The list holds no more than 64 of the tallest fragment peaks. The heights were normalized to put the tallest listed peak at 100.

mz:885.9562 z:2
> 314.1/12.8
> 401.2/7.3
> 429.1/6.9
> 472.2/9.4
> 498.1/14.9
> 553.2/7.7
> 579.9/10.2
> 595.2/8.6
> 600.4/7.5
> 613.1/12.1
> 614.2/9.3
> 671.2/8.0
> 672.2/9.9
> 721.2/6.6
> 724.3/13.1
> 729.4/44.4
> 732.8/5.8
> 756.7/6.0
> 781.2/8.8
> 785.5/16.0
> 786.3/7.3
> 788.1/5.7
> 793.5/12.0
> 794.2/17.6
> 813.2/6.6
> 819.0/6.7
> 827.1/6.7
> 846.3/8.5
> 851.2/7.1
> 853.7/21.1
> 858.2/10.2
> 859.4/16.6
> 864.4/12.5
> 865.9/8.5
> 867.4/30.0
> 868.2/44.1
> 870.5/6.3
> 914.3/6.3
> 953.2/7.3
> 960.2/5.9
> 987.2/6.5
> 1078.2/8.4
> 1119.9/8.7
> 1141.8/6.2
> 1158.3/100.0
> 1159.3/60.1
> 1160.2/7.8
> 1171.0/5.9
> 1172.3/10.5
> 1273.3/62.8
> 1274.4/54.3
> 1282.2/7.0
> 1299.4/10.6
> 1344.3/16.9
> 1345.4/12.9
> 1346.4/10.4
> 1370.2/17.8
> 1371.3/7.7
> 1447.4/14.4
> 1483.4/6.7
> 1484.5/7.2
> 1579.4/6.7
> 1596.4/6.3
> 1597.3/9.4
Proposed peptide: AIELADPM[Oxidation]ENAGAALIR
Probability correct: 99%
Modifications: oxidation on M8; Molecular formula: C75H127N21O26S; Matched intensity: 56%; Bonds covered: 12 of 16; Precursor neutral mass: 1769.898 Da
Peak identities:
> 314.1/12.8 [b3]
> 401.2/7.3 [y3]
> 429.1/6.9 [?]
> 472.2/9.4 [y4]
> 498.1/14.9 [b5]
> 553.2/7.7 [?]
> 579.9/10.2 [y11++]
> 595.2/8.6 [b6-H2O]
> 600.4/7.5 [y6]
> 613.1/12.1 [b6]
> 614.2/9.3 [?]
> 671.2/8.0 [y7]
> 672.2/9.9 [?]
> 721.2/6.6 [?]
> 724.3/13.1 [?]
> 729.4/44.4 [y14++]
> 732.8/5.8 [?]
> 756.7/6.0 [?]
> 781.2/8.8 [?]
> 785.5/16.0 [y8]
> 786.3/7.3 [?]
> 788.1/5.7 [?]
> 793.5/12.0 [?]
> 794.2/17.6 [?]
> 813.2/6.6 [?]
> 819.0/6.7 [?]
> 827.1/6.7 [?]
> 846.3/8.5 [?]
> 851.2/7.1 [?]
> 853.7/21.1 [?]
> 858.2/10.2 [?]
> 859.4/16.6 [?]
> 864.4/12.5 [?]
> 865.9/8.5 [?]
> 867.4/30.0 [?]
> 868.2/44.1 [?]
> 870.5/6.3 [?]
> 914.3/6.3 [y9]
> 953.2/7.3 [?]
> 960.2/5.9 [?]
> 987.2/6.5 [?]
> 1078.2/8.4 [?]
> 1119.9/8.7 [?]
> 1141.8/6.2 [?]
> 1158.3/100.0 [y11]
> 1159.3/60.1 [y11 isotope]
> 1160.2/7.8 [?]
> 1171.0/5.9 [?]
> 1172.3/10.5 [?]
> 1273.3/62.8 [y12]
> 1274.4/54.3 [y12 isotope]
> 1282.2/7.0 [?]
> 1299.4/10.6 [b13]
> 1344.3/16.9 [y13]
> 1345.4/12.9 [y13 isotope]
> 1346.4/10.4 [?]
> 1370.2/17.8 [b14]
> 1371.3/7.7 [b14 isotope]
> 1447.4/14.4 [?]
> 1483.4/6.7 [b15]
> 1484.5/7.2 [b15 isotope]
> 1579.4/6.7 [?]
> 1596.4/6.3 [b16]
> 1597.3/9.4 [?]

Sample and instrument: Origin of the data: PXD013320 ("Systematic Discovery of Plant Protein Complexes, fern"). The origin of the sample is Ceratopteris richardii. For digestion, trypsin was used. Instrument | Orbitrap Fusion. MS2 resolution: low (0.5 m/z tolerance).